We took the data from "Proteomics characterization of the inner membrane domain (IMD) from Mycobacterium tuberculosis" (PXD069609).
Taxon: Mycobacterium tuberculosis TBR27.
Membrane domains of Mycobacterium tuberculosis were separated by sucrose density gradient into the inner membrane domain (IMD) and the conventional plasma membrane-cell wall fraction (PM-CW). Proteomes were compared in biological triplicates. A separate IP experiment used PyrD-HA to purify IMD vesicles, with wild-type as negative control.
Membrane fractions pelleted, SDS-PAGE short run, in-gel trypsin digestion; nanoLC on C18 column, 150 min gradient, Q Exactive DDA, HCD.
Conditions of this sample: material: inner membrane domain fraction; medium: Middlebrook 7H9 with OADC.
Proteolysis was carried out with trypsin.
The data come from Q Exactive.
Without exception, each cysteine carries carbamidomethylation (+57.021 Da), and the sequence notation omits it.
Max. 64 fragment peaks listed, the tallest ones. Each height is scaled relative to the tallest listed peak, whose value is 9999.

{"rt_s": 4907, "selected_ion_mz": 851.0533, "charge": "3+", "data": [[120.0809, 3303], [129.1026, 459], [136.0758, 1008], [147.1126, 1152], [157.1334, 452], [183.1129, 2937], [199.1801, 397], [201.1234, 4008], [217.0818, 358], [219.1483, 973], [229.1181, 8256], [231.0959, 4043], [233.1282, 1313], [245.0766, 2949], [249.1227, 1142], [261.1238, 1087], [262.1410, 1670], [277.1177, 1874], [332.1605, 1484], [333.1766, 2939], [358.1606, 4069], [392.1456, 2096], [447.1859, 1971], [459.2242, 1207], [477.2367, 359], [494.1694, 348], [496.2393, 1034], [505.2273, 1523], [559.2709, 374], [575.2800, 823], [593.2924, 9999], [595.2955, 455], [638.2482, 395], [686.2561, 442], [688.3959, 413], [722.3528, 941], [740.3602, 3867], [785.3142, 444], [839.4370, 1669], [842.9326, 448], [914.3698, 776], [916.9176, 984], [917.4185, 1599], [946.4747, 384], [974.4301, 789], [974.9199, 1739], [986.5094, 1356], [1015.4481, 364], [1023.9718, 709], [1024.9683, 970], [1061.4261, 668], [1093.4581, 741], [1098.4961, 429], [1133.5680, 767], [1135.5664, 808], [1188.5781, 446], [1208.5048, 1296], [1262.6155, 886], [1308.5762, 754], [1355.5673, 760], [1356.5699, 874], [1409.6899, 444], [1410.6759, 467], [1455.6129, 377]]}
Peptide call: LDEFVDGNDHFEFFVFPYADK (confidence 99%)
Chemical formula: C122H159N25O36 | Monoisotopic mass: 2550.1380 Da | Bonds covered: 14 of 20 | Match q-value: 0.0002 | Order not shown by the fragments: L1-D2, G7-F11
Identified fragments:
y1 +K: 147.1126
y2 +D: 262.1410
y3 +A: 333.1766
y4 +Y: 496.2393
y5 +P: 593.2924
y6 +F: 740.3602
y7 +V: 839.4370
y9 +FF: 1133.5680
y10 +E: 1262.6155
y15^2: 916.9176
y16^2 +D: 974.4301
y17^2 +V: 1023.9718
b2 +LD: 229.1181
b3 +E: 358.1606
b4 +F: 505.2273
y1-18: 129.1026
y5-18: 575.2800
y6-18: 722.3528
y17-17^2: 1015.4481
a2: 201.1234
a4: 477.2367
int. DE-28: 217.0818
int. PY-28: 233.1282
int. DE: 245.0766
int. EF-28: 249.1227
int. PY: 261.1238
int. EF: 277.1177
int. PYA: 332.1605
int. DEF: 392.1456
int. PYAD: 447.1859
immonium F: 120.0809
immonium Y: 136.0758
y15^2+i: 917.4185
y16^2+i: 974.9199